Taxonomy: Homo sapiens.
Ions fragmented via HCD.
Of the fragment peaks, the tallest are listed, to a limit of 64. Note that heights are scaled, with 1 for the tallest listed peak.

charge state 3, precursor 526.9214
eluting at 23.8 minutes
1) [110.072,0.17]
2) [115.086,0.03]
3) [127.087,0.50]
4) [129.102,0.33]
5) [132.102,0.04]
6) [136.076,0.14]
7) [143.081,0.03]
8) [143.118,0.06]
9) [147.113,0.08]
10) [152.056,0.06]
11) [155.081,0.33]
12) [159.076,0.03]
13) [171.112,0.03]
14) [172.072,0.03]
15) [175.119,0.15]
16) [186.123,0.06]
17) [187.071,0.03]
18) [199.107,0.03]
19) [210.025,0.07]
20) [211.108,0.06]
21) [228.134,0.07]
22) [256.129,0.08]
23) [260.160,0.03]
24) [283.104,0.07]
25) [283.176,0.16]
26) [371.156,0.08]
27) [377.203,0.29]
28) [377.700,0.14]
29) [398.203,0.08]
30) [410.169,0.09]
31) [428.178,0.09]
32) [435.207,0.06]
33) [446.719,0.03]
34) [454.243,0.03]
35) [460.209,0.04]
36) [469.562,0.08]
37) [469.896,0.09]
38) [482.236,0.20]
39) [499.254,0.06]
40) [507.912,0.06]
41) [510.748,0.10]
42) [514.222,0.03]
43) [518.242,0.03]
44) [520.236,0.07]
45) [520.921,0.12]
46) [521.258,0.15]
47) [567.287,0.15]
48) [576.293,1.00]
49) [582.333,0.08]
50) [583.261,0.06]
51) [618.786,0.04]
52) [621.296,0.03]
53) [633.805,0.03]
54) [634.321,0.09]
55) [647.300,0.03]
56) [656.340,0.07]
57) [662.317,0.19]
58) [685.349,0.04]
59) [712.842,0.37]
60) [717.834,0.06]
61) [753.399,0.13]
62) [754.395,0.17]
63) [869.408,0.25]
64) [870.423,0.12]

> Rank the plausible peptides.
* GPTGDPGKN[Deamidated]GDKGHAGL - firm

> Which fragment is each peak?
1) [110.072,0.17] immonium H
2) [115.086,0.03] ?
3) [127.087,0.50] a2
4) [129.102,0.33] ?
5) [132.102,0.04] y1
6) [136.076,0.14] ?
7) [143.081,0.03] ?
8) [143.118,0.06] ?
9) [147.113,0.08] ?
10) [152.056,0.06] ?
11) [155.081,0.33] b2
12) [159.076,0.03] int TG
13) [171.112,0.03] y2-H2O
14) [172.072,0.03] ?
15) [175.119,0.15] ?
16) [186.123,0.06] int GK
17) [187.071,0.03] ?
18) [199.107,0.03] int PT
19) [210.025,0.07] ?
20) [211.108,0.06] ?
21) [228.134,0.07] a3
22) [256.129,0.08] b3
23) [260.160,0.03] y3
24) [283.104,0.07] ?
25) [283.176,0.16] int PGK
26) [371.156,0.08] int PTGD
27) [377.203,0.29] ?
28) [377.700,0.14] y8^2+
29) [398.203,0.08] int DPGK
30) [410.169,0.09] b5-H2O
31) [428.178,0.09] b5
32) [435.207,0.06] y9^2+
33) [446.719,0.03] ?
34) [454.243,0.03] y5
35) [460.209,0.04] ?
36) [469.562,0.08] ?
37) [469.896,0.09] ?
38) [482.236,0.20] ?
39) [499.254,0.06] y10^2+
40) [507.912,0.06] y16^3+
41) [510.748,0.10] ?
42) [514.222,0.03] ?
43) [518.242,0.03] ?
44) [520.236,0.07] ?
45) [520.921,0.12] prec-H2O^3+
46) [521.258,0.15] prec-H2O^3+ 13C
47) [567.287,0.15] y12-H2O^2+
48) [576.293,1.00] y12^2+
49) [582.333,0.08] y6
50) [583.261,0.06] b13-NH3^2+
51) [618.786,0.04] ?
52) [621.296,0.03] ?
53) [633.805,0.03] y13^2+
54) [634.321,0.09] ?
55) [647.300,0.03] ?
56) [656.340,0.07] ?
57) [662.317,0.19] y14^2+
58) [685.349,0.04] ?
59) [712.842,0.37] y15^2+
60) [717.834,0.06] ?
61) [753.399,0.13] ?
62) [754.395,0.17] ?
63) [869.408,0.25] y9
64) [870.423,0.12] ?